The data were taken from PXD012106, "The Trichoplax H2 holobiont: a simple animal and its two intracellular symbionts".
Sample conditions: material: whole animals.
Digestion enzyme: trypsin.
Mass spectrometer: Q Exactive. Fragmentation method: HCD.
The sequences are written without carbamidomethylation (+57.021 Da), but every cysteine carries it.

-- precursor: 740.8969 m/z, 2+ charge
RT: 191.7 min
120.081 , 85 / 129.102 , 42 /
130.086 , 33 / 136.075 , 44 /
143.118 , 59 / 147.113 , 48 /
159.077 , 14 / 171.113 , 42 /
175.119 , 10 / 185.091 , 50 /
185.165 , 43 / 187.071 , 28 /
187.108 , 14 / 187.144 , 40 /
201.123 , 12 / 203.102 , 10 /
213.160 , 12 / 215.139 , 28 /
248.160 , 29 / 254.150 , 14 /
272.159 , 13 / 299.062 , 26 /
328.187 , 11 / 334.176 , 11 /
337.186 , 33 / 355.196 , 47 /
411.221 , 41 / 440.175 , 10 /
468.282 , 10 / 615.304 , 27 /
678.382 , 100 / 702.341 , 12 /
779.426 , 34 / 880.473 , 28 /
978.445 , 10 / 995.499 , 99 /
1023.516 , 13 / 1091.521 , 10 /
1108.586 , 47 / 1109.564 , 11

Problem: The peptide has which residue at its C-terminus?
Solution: Lysine, written K.

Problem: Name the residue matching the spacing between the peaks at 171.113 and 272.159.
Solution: The step is 101.046; threonine (T) has residue mass 101.048 and matches it.

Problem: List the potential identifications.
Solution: GLTTLDTTPGLYTK
Conf.: firm, 99%

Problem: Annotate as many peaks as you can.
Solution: [(678.38, "y(6)"), (995.50, "y(9)"), (143.12, "a(2)"), (185.09, "TT-H2O internal"), (147.11, "y(1)"), (355.20, "b(4)-H2O"), (1108.59, "y(10)"), (136.08, "Imm-Y"), (129.10, "y(1)-H2O"), (171.11, "b(2)"), (411.22, "y(3)"), (187.14, "LT-CO internal"), (779.43, "y(7)"), (130.09, "y(1)-NH3"), (248.16, "y(2)"), (880.47, "y(8)"), (215.14, "LT internal"), (254.15, "b(3)-H2O"), (272.16, "b(3)"), (334.18, "GLY internal"), (468.28, "b(5)-H2O"), (203.10, "TT internal")]